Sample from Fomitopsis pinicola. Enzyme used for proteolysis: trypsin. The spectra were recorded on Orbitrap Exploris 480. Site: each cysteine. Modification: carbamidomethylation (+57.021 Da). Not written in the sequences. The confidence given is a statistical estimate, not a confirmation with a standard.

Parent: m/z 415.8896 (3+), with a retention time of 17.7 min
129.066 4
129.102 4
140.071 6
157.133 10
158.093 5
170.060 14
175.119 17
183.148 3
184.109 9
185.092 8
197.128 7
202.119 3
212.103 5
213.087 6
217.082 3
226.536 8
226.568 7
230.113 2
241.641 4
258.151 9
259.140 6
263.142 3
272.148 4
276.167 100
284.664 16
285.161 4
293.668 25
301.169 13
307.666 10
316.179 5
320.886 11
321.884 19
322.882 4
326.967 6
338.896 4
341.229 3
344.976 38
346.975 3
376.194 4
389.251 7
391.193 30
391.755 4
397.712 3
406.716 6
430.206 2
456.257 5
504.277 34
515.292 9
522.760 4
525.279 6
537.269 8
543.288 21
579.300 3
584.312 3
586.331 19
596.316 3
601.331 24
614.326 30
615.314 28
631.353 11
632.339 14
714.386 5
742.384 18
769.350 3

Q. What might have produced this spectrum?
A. ALRDSAQLDTR
ID confidence: very high, 99%
Runners-up: none found

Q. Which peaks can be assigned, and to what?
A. y1 at 175.119, y2 at 276.167, y3 at 391.193, y4 at 504.277, y5 at 632.339, b3 at 341.229, b4 at 456.257, b5 at 543.288, b5(2+) at 272.148, b6 at 614.326, b6(2+) at 307.666, b7 at 742.384, y1-NH3 at 158.093, y2-NH3 at 259.140, y5-NH3 at 615.314, y9-NH3(2+) at 522.760, y10-NH3(2+) at 579.300, b5-H2O at 525.279, b5-H2O(2+) at 263.142, b6-H2O at 596.316, a2 at 157.133, a5 at 515.292, a6 at 586.331, a7 at 714.386, DT internal at 217.082, RDSA internal at 430.206

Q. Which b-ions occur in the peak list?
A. b3, b4, b5, b6 and b7.